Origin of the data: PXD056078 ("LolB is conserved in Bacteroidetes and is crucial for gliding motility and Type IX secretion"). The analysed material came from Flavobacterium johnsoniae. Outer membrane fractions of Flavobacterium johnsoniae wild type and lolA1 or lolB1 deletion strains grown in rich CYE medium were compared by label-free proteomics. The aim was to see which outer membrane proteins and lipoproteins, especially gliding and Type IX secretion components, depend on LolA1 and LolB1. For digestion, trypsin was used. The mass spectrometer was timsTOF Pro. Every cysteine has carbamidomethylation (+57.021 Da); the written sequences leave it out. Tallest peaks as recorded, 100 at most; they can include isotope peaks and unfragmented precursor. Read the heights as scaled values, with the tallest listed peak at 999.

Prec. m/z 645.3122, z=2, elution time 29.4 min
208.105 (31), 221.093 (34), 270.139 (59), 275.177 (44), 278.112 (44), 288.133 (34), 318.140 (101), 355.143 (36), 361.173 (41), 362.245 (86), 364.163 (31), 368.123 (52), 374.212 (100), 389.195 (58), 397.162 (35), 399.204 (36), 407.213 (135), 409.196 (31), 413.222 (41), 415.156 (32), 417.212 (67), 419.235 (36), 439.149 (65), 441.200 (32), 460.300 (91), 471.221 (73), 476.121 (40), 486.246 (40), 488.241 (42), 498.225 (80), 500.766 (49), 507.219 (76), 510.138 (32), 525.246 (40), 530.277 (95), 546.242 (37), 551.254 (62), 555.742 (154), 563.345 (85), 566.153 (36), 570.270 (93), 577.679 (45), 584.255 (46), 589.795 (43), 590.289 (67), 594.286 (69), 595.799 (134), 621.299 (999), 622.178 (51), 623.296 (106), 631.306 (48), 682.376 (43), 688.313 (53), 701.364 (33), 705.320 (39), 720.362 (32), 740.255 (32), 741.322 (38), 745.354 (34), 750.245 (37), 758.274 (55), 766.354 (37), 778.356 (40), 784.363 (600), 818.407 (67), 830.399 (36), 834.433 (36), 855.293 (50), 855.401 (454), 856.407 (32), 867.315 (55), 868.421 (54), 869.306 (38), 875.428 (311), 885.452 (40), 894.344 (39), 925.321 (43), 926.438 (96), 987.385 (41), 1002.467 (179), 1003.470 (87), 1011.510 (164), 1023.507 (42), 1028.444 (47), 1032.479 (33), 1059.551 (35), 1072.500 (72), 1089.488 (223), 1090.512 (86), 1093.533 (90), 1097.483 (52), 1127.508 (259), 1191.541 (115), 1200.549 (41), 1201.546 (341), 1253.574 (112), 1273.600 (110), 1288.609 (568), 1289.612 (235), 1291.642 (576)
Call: VTSFAYPYGER
Match confidence: firm
Also possible: none
Modifications: none
Elemental formula: C60H84N14O18
Precursor error: +0.8 ppm
Cleavages seen: 4 of 10
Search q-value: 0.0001
Protein match: Polysaccharide deacetylase (BKM63_16045, A0A1J7BNY8)
Species: Flavobacterium johnsoniae
Observed mass: 1288.610 Da
Fragment ions:
- y5, 621.299
- y6, 784.363
- y7, 855.401
- precursor, 1289.612
- y8, 1002.467
- y8 isotope, 1003.470
- y4-17, 507.219
- b4-18, 417.212
- y6-18, 766.354
- y7 isotope, 856.407